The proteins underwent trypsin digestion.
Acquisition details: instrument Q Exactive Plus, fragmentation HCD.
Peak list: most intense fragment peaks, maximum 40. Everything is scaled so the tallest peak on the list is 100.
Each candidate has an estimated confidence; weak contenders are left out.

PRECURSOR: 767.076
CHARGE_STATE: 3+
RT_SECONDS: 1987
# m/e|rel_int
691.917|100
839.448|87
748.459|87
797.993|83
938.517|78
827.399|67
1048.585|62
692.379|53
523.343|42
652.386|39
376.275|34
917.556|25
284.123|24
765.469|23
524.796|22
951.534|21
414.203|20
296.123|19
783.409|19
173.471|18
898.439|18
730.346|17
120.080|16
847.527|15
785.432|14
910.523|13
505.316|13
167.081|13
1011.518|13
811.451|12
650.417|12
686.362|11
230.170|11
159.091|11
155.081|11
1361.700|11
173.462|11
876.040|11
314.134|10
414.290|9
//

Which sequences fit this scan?
(tmt)-ALYDFVPSEPGELEFK(tmt), 99%

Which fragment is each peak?
120.080 (Imm-F), 155.081 (int PG), 230.170 (cleaved tag), 284.123 (int EPG), 296.123 (int PSE-H2O), 314.134 (int PSE), 376.275 (y(1)), 414.290 (b(2)), 523.343 (y(2)), 524.796 (y(7) 2+), 652.386 (y(3)), 692.379 (b(4)), 765.469 (y(4)), 811.451 (a(5)), 839.448 (b(5)), 910.523 (a(6)), 938.517 (b(6)), 951.534 (y(6)), 1048.585 (y(7)), 1361.700 (y(10))

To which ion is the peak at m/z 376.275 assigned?
m/z: 376.275 | Ion: y(1) | Description: the last residue (K), charge 1+